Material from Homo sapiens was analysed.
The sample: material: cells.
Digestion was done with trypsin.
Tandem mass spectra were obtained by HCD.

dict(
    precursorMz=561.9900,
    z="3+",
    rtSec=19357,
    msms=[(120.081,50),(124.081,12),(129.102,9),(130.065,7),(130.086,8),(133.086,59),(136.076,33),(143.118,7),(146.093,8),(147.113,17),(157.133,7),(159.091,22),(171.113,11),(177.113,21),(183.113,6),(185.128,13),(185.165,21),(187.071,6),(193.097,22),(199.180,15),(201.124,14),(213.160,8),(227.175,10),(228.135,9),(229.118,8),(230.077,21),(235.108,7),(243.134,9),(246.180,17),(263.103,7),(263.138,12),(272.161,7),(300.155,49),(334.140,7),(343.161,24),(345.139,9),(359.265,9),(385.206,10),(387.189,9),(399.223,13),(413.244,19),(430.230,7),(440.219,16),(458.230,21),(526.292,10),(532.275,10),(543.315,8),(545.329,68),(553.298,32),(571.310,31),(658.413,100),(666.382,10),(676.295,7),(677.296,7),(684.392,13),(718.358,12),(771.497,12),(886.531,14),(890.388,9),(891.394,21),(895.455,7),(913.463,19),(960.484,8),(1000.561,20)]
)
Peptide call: LGTDALINDILGELVK [very strong]
Chemical formula: C75H130N18O25 | Calculated monoisotopic mass: 1682.9455 Da | Protein match: Probable ribonuclease ZC3H12C (ZC3H12C, Q9C0D7) | Species: Homo sapiens | Precursor neutral mass: 1682.948 Da
Peak annotations: 129.102 is y1-H2O | 130.086 is y1-NH3 | 143.118 is a2 | 147.113 is y1 | 157.133 is internal AL-CO | 171.113 is b2 | 185.128 is internal AL | 185.165 is internal LV-CO | 187.071 is internal DA | 199.180 is internal LI-CO | 201.124 is internal DI-CO | 213.160 is internal LV | 227.175 is internal LI | 228.135 is internal IN | 229.118 is internal DI | 230.077 is internal ND | 243.134 is internal EL | 246.180 is y2 | 272.161 is b3 | 300.155 is internal DAL | 343.161 is internal IND | 345.139 is internal GTDA | 359.265 is y3 | 387.189 is b4 | 399.223 is internal DILG | 430.230 is a5 | 440.219 is b5-H2O | 458.230 is b5 | 543.315 is a6 | 545.329 is y5 | 553.298 is b6-H2O | 571.310 is b6 | 658.413 is y6 | 666.382 is b7-H2O | 684.392 is b7 | 771.497 is y7 | 886.531 is y8 | 895.455 is b9-H2O | 913.463 is b9 | 1000.561 is y9